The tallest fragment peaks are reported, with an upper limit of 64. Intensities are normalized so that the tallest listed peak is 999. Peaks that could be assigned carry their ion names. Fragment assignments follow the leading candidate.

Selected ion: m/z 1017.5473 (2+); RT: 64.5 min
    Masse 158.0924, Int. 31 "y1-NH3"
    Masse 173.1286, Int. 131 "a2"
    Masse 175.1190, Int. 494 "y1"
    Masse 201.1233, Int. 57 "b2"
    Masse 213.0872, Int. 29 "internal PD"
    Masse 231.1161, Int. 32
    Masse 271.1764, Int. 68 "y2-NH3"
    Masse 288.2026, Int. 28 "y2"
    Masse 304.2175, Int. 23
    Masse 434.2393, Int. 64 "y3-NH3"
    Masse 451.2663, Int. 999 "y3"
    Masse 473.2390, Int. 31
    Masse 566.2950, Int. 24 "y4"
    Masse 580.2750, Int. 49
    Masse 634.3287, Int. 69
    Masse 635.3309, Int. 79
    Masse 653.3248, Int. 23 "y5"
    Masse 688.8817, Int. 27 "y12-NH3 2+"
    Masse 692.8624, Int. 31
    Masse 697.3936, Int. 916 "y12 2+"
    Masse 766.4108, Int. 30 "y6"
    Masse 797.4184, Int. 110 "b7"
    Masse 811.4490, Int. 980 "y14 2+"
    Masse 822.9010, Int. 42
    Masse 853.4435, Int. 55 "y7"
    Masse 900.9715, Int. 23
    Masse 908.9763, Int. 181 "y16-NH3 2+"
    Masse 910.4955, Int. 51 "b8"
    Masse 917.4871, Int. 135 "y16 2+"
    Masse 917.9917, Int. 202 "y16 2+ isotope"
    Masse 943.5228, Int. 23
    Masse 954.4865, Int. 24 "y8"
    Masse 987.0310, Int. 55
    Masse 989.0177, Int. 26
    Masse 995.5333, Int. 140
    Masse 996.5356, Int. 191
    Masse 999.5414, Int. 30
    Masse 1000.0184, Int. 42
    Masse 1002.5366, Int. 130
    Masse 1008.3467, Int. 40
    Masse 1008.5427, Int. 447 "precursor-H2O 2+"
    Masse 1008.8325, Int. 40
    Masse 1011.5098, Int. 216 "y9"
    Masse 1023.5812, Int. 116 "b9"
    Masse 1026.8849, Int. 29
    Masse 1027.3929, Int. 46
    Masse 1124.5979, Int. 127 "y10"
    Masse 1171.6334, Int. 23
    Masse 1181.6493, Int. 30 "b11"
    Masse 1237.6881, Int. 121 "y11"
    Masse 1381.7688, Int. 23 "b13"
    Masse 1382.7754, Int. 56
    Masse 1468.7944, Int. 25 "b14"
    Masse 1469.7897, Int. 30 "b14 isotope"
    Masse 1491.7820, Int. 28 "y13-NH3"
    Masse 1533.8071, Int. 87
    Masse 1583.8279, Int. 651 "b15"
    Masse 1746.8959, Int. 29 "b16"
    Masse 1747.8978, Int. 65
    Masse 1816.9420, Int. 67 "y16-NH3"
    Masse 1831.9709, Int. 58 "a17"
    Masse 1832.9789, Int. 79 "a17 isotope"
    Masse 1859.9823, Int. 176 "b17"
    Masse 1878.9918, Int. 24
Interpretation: SLPDLDRLLGTSLSDYIR
ID confidence: secure
Modified residues: none
Chemical formula: C89H148N24O30
Calculated mass: 2033.0793 Da
Precursor mass error: +0.4 ppm
Matched intensity: 83%
Bonds covered: 14 of 17
Protein match: Slr0244 protein (slr0244, P72700)
Location: 252-269
Precursor neutral mass: 2033.080 Da
Order not shown by the fragments: S1-L2, P3-D4, L5-D6

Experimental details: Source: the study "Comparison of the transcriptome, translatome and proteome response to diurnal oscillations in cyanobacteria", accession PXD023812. The analysed material came from Synechocystis sp. PCC 6803 substr. GT-I. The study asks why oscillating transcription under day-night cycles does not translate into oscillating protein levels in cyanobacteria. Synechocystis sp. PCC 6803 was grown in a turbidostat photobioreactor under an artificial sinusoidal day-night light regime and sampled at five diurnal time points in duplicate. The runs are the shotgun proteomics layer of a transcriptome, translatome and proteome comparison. Digest: trypsin. MS2 spectra: HCD, acquired on Q Exactive HF.